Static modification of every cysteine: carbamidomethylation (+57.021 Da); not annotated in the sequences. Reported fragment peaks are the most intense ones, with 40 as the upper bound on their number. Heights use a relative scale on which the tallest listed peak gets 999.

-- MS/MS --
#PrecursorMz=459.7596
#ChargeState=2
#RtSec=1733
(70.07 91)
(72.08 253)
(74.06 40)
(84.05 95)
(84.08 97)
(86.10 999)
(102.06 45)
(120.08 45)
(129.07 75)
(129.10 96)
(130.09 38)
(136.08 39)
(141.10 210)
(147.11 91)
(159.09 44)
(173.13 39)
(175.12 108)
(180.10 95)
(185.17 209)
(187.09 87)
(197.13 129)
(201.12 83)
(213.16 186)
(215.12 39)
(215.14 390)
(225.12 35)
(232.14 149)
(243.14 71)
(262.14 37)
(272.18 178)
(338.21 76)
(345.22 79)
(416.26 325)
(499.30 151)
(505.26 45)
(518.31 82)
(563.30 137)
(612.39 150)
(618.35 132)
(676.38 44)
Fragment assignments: 84.05 immonium E-H2O, 86.10 immonium L/I, 102.06 a1+, 175.12 y1+, 215.12 y2-NH3+, 215.14 a2+, 225.12 b2-H2O+, 232.14 y2+, 243.14 b2+, 338.21 b3-H2O+, 345.22 y3+, 416.26 y4+, 499.30 y5-CH4SO+, 563.30 y5+, 676.38 y6+
Candidate: EILM[Oxidation]AIGR
Match confidence: 0.99
Other candidates: nothing close
Modified residues: oxidation on M4 | Formula: C39H71N11O12S | Calculated mass: 917.5004 Da | Precursor mass error: +4.6 ppm | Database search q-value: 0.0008 | From protein: Uncharacterized protein (SMACR_04973, A0A8S8ZAG3) | Neutral mass: 917.505 Da | Stretches of unproven order: E1-I2

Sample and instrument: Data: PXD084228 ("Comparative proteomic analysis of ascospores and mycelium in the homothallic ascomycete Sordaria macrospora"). Sample origin: Sordaria macrospora. Sample details: genotype: wild type; medium: SWG medium. Protease for the digest: trypsin. Fragmentation was carried out by HCD, with Q Exactive HF as the instrument.